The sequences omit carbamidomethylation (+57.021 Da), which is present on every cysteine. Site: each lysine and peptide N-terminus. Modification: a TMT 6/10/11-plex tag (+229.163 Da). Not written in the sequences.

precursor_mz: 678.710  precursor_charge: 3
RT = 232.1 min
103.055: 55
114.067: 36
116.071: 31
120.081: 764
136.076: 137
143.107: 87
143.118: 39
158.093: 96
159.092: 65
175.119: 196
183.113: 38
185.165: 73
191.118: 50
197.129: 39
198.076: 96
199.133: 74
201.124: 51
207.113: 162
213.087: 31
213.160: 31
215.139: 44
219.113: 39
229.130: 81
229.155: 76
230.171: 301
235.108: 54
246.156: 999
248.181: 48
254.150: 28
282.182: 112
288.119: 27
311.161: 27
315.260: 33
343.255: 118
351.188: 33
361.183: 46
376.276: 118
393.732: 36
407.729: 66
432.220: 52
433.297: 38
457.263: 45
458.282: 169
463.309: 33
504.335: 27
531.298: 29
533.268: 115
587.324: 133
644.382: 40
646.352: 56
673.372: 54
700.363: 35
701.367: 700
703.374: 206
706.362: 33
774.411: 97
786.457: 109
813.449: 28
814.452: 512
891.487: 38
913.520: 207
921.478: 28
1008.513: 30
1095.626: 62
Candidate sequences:
#1 LDENIVLSFAGLTADAR - very strong, 99%
Chemical formula: C87[13C]4H149N22[15N]O29
Monoisotopic mass: 2033.0996 Da
Matched intensity: 79%
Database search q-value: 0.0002
Measured neutral mass: 2033.108 Da
Assigned peaks: {"120.081": "imm. F", "158.093": "y1-NH3", "175.119": "y1", "183.113": "internal LS-H2O", "185.165": "internal IV-CO", "191.118": "internal FA-CO", "197.129": "internal LT-H2O", "201.124": "internal LS", "207.113": "internal SF-CO", "213.160": "internal IV", "215.139": "internal LT", "219.113": "internal FA", "229.130": "y2-NH3", "230.171": "tag ion", "235.108": "internal SF", "246.156": "y2", "288.119": "internal TAD", "315.260": "a1", "343.255": "b1", "361.183": "y3", "432.220": "y4", "458.282": "b2", "533.268": "y5", "587.324": "b3", "646.352": "y6", "673.372": "a4", "701.367": "b4", "703.374": "y7", "774.411": "y8", "786.457": "a5", "814.452": "b5", "913.520": "b6", "921.478": "y9", "1008.513": "y10", "1095.626": "b8-H2O"}

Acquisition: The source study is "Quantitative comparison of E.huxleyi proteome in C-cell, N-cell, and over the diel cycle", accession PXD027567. Organism: Emiliania huxleyi. Proteins were digested with trypsin. Mass spectrometer: Q Exactive HF. Fragmentation method: HCD.